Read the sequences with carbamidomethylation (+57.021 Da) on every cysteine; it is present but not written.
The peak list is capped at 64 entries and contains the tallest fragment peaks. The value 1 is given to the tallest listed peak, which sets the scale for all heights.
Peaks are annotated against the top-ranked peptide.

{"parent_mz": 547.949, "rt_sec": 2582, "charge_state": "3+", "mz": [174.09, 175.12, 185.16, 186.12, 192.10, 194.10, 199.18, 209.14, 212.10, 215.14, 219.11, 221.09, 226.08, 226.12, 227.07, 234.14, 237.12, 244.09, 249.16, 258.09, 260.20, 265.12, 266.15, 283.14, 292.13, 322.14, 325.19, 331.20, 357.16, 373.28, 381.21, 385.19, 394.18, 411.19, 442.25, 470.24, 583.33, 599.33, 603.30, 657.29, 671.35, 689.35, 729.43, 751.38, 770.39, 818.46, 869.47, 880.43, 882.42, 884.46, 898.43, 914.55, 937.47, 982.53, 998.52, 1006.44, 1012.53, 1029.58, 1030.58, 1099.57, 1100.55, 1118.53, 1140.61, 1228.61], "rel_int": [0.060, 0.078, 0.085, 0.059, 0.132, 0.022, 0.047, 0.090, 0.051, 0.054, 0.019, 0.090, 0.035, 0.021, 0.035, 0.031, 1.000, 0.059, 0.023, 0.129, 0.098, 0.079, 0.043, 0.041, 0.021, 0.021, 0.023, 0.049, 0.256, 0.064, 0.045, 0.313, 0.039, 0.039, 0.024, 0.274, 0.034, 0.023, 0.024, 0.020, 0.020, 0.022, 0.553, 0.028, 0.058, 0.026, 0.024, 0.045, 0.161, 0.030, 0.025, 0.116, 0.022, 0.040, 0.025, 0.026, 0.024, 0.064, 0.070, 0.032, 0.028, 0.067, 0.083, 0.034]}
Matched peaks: 237.12 is a2, 260.20 is y2, 265.12 is b2, 322.14 is b3, 357.16 is int. PCV, 373.28 is y3, 470.24 is int. PCVL, 583.33 is int. PCVLI, 689.35 is y12^2, 729.43 is y6, 914.55 is y8, 1029.58 is y9, 1140.61 is y10-NH3
Best hit: TYGYQDGKPCVLIK 99%
PTMs: only the fixed ones; Chemical formula: C74H116N18O22S; Calculated mass: 1640.8232 Da; Residues the ladder does not order: T1-Y2, Y4-Q5, G7-K8, P9-V11, I13-K14

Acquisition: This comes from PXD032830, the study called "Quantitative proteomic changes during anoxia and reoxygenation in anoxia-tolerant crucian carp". The sample: organism: Carassius carassius. The digestion used trypsin. Note that the instrument was Q Exactive.